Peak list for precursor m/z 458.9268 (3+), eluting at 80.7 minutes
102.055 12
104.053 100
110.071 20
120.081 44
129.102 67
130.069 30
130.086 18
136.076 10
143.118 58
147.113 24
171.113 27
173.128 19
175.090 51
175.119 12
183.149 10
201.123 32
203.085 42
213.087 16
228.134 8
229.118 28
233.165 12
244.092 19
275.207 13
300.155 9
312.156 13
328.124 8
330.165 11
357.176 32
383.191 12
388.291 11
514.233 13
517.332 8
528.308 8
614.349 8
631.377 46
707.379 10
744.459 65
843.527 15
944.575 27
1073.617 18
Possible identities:
1. MAVETVINELKK | very strong
Mods: none; Error: -0.2 ppm; Backbone bonds with an ion: 10 of 11; Source protein: 60 kDa heat shock protein, mitochondrial (hspd1, A0A8P4KN40); Species: Dicentrarchus labrax; Measured neutral mass: 1373.759 Da; Residues whose order the peaks leave open: M1-A2
Peak annotations: 104.053 is imm. M, 129.102 is y1-H2O, 744.459 is y6, 143.118 is AV-CO internal, 175.090 is a2, 631.377 is y5, 203.085 is b2, 357.176 is INE internal, 201.123 is TV internal, 229.118 is VE internal, 944.575 is y8, 171.113 is AV internal, 147.113 is y1, 173.128 is TV-CO internal, 244.092 is NE internal, 1073.617 is y9, 130.086 is y1-NH3, 843.527 is y7, 312.156 is VET-H2O internal, 275.207 is y2, 514.233 is b5-H2O, 102.055 is imm. E, 388.291 is y3, 330.165 is VET internal, 300.155 is AVE internal, 228.134 is IN internal, 528.308 is y9-H2O^2, 517.332 is y4, 614.349 is y5-NH3

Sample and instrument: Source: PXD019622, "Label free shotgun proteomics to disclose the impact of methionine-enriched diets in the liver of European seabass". Derived from Dicentrarchus labrax. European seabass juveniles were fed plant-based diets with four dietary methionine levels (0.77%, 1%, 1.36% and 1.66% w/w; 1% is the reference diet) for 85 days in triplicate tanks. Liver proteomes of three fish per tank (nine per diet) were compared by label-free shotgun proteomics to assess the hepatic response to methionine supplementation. Sample conditions: material: liver; time: 85 days of feeding. Protein digestion was performed with trypsin. Tandem mass spectra were obtained on Q Exactive.